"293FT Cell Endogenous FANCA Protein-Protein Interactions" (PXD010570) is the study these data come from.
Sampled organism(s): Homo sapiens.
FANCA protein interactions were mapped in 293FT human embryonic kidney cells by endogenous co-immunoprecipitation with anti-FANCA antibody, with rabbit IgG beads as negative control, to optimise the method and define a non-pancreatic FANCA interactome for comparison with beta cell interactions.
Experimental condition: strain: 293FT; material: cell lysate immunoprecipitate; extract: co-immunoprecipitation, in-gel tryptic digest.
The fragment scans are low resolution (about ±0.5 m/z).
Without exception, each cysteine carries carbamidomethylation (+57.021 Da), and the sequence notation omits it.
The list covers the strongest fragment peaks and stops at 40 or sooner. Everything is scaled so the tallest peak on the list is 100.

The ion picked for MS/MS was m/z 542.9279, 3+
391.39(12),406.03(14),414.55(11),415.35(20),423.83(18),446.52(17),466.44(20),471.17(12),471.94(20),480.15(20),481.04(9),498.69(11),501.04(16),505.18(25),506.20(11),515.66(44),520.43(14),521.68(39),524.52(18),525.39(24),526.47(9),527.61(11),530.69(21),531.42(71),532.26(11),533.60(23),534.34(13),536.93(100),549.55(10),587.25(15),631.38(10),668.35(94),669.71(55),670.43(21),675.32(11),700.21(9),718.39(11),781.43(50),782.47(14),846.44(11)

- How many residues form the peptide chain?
  The peptide is 13 residues long.

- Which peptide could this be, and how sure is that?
  CQDKVSQLYM[Oxidation]NPK
Estimated confidence: 0.99

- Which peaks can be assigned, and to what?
  536.93	prec-H2O 3+
668.35	y5
669.71	y11 2+
781.43	y6
505.18	y4
423.83	b7 2+
782.47	y6 13C
391.39	y6 2+
846.44	b7
506.20	y4 13C
718.39	b6
498.69	y8 2+
631.38	b5

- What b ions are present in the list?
  b5, b6 and b7.